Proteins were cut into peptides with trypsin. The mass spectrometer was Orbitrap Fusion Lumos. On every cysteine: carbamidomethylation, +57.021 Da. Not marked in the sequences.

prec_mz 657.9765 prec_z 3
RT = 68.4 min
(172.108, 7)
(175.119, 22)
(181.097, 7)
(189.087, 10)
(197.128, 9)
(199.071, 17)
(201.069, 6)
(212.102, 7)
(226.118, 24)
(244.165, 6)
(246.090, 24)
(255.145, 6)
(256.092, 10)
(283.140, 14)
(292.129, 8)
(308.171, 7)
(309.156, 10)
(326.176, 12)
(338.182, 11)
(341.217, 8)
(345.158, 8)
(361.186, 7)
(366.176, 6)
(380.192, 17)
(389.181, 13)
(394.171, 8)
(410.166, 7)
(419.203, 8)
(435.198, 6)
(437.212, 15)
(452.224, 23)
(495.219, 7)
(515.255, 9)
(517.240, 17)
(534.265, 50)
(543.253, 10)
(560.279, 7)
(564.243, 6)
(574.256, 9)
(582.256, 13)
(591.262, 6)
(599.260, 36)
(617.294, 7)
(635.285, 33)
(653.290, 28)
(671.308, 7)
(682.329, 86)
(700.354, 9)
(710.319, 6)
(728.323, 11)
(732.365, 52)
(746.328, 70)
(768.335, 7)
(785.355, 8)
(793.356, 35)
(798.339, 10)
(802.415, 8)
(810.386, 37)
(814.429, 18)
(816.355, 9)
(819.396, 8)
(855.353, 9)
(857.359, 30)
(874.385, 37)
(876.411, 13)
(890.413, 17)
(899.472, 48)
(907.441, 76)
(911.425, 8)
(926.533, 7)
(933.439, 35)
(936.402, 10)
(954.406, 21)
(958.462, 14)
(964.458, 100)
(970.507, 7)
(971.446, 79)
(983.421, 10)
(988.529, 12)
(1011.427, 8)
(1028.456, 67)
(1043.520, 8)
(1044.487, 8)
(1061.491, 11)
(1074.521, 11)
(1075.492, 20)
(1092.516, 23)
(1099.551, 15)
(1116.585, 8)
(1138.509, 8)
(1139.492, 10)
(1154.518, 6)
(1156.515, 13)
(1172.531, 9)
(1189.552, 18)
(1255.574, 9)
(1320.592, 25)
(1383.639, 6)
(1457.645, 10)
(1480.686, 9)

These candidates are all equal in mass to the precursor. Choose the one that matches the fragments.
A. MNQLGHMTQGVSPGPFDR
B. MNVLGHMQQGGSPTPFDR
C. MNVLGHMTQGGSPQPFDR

Selected: B, MNVLGHMQQGGSPTPFDR. Match counts for b and y ions: 4 for A, 15 for B and 11 for C.

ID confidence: 0.99
Assigned peaks: [(732.365, "y6+"), (534.265, "y4+"), (933.439, "y9+"), (635.285, "b6-NH3+"), (1320.592, "y12+"), (246.090, "b2+"), (175.119, "y1+"), (1189.552, "y11+"), (517.240, "y4-NH3+"), (890.413, "b17-H2O++"), (437.212, "y3+"), (876.411, "y8+"), (1061.491, "y10+"), (309.156, "y5-H2O++"), (1457.645, "y13+"), (543.253, "y15+++"), (1172.531, "y11-NH3+"), (515.255, "b5+"), (345.158, "b3+"), (419.203, "y3-H2O+"), (911.425, "b8+"), (819.396, "y7+"), (1044.487, "y10-NH3+"), (617.294, "y5-H2O+"), (308.171, "internal LGH")]
Probable second peptide in the scan: DTGPGPGAYQGPQFM(ox)NYR, 3+, precursor 657.96. Ions: y2+ 338.182, y3+ 452.224, y4+ 599.260, b8+ 653.290, y5+ 746.328, y6+ 874.385, y8+ 1028.456, y9+ 1156.515